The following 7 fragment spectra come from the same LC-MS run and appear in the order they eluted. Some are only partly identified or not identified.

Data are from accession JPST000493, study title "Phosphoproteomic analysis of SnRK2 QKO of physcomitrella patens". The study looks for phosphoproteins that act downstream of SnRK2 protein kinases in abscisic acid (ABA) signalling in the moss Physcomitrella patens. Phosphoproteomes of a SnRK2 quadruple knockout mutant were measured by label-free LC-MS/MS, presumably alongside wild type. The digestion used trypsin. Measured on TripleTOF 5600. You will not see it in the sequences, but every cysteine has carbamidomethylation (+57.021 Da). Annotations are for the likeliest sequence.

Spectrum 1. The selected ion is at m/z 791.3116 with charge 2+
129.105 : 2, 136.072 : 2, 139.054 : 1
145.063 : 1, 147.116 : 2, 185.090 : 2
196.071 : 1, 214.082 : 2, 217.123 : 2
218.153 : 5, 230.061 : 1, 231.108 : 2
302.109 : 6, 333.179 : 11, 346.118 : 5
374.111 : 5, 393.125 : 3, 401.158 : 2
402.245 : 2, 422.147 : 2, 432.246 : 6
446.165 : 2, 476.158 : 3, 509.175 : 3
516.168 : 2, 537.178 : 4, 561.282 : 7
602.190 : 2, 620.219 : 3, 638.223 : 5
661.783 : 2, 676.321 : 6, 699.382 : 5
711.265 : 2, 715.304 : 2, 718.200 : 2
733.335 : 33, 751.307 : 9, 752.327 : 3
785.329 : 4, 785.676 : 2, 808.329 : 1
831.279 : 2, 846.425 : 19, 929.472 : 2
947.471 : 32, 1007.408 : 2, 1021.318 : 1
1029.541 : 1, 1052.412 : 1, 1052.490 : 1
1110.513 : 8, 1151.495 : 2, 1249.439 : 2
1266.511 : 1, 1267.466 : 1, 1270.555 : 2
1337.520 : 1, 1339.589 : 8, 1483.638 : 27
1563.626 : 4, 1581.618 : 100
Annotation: b2 at 145.063, y1 at 147.116, b3-98 at 214.082, y2 at 218.153, y3 at 333.179, b4-98 at 374.111, y4 at 432.246, b5-98 at 537.178, y5 at 561.282, b6-98 at 638.223, y6 at 676.321, b6-18 at 718.200, y7 at 733.335, b7-98 at 751.307, b8-98 at 808.329, b7-18 at 831.279, y8 at 846.425, y9-18 at 929.472, y9 at 947.471, b9 at 1021.318, b10-98 at 1052.412, y10 at 1110.513, b11 at 1249.439, b12-98 at 1266.511, y11 at 1270.555, b13-98 at 1337.520, y12-98 at 1339.589, parent at 1581.618
Best candidate: SGS(+79.97)CYTLGDEVDAK - fairly confident; alternatively S(+79.97)GSCYTLGDEVDAK - doubtful
The fragments leave the site open.

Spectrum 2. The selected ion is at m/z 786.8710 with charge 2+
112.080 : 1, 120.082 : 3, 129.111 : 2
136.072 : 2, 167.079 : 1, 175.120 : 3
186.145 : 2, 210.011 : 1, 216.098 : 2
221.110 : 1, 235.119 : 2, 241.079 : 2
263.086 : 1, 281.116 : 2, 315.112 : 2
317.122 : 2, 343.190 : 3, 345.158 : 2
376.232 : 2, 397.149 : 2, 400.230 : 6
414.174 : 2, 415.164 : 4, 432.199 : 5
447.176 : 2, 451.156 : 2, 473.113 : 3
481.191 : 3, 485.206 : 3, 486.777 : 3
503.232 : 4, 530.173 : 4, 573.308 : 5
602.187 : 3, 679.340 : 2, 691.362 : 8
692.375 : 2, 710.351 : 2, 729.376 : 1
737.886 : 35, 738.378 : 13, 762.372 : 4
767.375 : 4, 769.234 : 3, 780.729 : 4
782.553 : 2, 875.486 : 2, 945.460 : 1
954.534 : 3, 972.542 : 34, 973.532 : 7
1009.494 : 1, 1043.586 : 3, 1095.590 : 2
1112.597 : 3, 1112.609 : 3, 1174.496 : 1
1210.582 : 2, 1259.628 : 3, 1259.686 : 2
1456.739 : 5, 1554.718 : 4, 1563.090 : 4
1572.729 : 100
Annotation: imm. F at 120.082, y1 at 175.120, b2 at 216.098, b3-18 at 345.158, y4 at 400.230, b4-98 at 432.199, y10^2 at 486.777, b5-98 at 503.232, b4 at 530.173, y13^2 at 679.340, y7 at 691.362, parent-98^2 at 737.886, y9 at 875.486, y10 at 972.542, y11 at 1043.586, y12-98 at 1112.597, y12 at 1210.582, y13-98 at 1259.686
Best candidate: NTFS(+79.97)APLAGPHGPAR - confident

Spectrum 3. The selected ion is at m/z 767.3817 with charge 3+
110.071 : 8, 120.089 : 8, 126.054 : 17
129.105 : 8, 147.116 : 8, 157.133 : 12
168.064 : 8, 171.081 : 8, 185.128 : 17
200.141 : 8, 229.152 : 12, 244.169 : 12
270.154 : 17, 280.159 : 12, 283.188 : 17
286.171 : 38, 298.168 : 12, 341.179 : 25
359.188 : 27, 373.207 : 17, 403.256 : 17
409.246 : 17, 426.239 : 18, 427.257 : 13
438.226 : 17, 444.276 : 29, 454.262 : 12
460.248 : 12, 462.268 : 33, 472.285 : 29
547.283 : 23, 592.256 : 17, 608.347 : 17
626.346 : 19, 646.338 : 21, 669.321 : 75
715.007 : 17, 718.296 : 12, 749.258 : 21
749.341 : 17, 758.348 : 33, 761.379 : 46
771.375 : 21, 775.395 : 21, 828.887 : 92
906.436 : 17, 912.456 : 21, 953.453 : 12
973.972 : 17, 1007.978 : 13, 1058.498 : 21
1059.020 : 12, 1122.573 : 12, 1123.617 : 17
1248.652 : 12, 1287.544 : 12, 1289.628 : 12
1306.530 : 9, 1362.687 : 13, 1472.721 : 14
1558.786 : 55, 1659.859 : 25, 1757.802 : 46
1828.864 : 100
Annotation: imm. H at 110.071, a2 at 157.133, b2 at 185.128, b3 at 286.171, y3-17 at 359.188, b4 at 373.207, a5 at 444.276, b5-18 at 454.262, b5 at 472.285, y5 at 547.283, b7-18 at 626.346, parent-18^3 at 761.379, y7 at 775.395, y15^2 at 828.887, y17-17^2 at 906.436, y8 at 912.456, y19^2 at 1007.978, y20^2 at 1058.498, y10 at 1122.573, y12-98 at 1248.652, y13-98 at 1362.687, y15-98 at 1558.786, y16-98 at 1659.859, y16 at 1757.802, y17 at 1828.864
Best candidate: LATSVATPVNGS(+79.97)PLHEVNGTQK - confident

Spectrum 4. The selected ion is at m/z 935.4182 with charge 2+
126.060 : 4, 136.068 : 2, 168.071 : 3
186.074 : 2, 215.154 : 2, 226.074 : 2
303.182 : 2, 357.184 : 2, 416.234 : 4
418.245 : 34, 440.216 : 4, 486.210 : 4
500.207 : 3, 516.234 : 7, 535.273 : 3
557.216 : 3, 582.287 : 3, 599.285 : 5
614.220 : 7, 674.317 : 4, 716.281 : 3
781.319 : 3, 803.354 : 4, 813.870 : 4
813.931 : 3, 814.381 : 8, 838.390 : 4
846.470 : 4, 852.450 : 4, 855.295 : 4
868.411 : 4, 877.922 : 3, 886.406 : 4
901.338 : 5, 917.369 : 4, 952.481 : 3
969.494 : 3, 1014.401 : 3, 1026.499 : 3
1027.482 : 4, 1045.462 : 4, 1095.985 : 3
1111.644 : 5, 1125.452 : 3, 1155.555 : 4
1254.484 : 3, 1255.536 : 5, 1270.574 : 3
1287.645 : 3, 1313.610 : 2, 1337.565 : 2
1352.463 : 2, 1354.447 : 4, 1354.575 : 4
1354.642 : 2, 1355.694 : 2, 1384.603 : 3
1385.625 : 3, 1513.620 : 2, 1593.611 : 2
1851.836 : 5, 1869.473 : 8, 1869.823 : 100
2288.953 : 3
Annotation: y2 at 303.182, b4 at 486.210, y4 at 557.216, b5-17 at 582.287, y5 at 614.220, y8-98 at 803.354, y14^2 at 813.870, b7-18 at 838.390, y8 at 901.338, b8-17 at 952.481, b8 at 969.494, b9 at 1026.499, y10-18 at 1125.452, b10 at 1155.555, y11-17 at 1254.484, b12 at 1313.610, y12 at 1384.603, parent at 1869.823
Best candidate: ENLELQELGETGSS(+79.97)QR - leaning; alternatively ENLELQELGETGS(+79.97)SQR - doubtful
The fragments leave the site open.

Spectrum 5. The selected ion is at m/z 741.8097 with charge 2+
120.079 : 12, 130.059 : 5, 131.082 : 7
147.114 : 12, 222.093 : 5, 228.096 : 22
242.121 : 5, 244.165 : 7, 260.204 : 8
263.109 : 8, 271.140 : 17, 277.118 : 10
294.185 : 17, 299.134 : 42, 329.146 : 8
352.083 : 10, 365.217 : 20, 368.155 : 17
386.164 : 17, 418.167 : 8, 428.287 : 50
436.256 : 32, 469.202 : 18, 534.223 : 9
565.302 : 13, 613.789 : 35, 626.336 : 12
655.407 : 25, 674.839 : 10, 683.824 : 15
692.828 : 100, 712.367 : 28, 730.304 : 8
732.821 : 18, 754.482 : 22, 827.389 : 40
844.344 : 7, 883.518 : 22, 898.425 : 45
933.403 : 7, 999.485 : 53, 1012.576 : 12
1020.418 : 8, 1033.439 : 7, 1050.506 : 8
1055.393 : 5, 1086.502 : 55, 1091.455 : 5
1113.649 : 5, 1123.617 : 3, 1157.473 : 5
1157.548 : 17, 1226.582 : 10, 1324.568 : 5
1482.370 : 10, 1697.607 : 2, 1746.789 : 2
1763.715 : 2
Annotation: imm. F at 120.079, a2 at 131.082, y1 at 147.114, b3-98 at 228.096, int(FE) at 277.118, y2 at 294.185, b4-98 at 299.134, y3 at 365.217, b5-98 at 386.164, y4 at 436.256, y5 at 565.302, y12-98^2 at 613.789, parent-98^2 at 692.828, y6 at 712.367, y7 at 827.389, y8 at 898.425, y9 at 999.485, b11-98 at 1020.418, y10 at 1086.502, b12-98 at 1091.455, y11 at 1157.548, y12-98 at 1226.582, y12 at 1324.568
Best candidate: SAS(+79.97)ASTADFEAAFK - fairly confident; alternatively S(+79.97)ASASTADFEAAFK - doubtful
The fragments leave the site open.

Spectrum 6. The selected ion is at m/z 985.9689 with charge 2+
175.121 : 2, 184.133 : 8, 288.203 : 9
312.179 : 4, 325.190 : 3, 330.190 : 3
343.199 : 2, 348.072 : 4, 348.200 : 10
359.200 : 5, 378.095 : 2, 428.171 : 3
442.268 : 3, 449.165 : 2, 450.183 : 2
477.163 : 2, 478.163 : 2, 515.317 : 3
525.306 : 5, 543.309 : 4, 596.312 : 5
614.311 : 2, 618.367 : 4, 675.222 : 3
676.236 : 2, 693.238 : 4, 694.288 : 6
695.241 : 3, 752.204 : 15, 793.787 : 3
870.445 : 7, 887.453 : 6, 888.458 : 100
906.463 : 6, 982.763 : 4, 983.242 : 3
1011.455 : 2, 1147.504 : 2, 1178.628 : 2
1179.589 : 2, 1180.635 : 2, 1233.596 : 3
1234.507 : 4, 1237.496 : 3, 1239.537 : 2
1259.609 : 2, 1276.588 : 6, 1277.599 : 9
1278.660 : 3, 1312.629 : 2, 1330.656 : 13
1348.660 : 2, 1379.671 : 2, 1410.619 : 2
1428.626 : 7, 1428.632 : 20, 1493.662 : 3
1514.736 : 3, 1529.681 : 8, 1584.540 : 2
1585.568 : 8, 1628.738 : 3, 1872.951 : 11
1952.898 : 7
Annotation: y1 at 175.121, b3-18 at 325.190, b3 at 343.199, y3 at 359.200, b4 at 442.268, a5 at 515.317, b5-18 at 525.306, b5 at 543.309, y6-98 at 596.312, y6 at 694.288, y10 at 1147.504, y12-98 at 1233.596, y11 at 1234.507, y13-98 at 1330.656, y13-18 at 1410.619, y13 at 1428.626, b15-98 at 1514.736, y14 at 1529.681, y15 at 1628.738
Best candidate: LTQVTPPSTQSHPAS(+79.97)PSR - confident

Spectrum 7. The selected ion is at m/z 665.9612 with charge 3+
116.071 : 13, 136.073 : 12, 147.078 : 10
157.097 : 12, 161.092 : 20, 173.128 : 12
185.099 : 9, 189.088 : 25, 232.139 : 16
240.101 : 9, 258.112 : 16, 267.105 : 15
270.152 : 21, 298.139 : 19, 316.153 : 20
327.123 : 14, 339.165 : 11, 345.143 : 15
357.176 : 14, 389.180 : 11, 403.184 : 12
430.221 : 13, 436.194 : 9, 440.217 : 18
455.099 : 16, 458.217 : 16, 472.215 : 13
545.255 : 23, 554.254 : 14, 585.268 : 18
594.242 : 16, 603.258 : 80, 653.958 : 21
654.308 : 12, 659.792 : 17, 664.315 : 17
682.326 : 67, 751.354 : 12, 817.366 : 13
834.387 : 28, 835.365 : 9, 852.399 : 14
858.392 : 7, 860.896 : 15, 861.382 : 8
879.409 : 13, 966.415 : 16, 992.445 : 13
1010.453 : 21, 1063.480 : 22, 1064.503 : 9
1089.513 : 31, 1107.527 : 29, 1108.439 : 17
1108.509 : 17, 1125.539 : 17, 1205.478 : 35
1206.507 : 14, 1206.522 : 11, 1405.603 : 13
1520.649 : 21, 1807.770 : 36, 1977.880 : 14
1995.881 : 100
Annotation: a2 at 161.092, b2 at 189.088, y2 at 232.139, b3-18 at 258.112, b4-18 at 345.143, int(PSAT) at 357.176, int(SSLD) at 403.184, b5-18 at 458.217, y11-98^2 at 554.254, y5 at 585.268, y11-18^2 at 594.242, y11^2 at 603.258, y13-98^2 at 654.308, y12^2 at 659.792, y6-18 at 664.315, y6 at 682.326, y7-98 at 751.354, y15^2 at 817.366, y8-98 at 852.399, y16^2 at 860.896, y10-98 at 1010.453, y11-98 at 1107.527, y10 at 1108.439, y11 at 1205.478, y13 at 1405.603, y14 at 1520.649, y17 at 1807.770
Best candidate: TSSSLDSLPSATS(+79.97)PSHEGR - fairly confident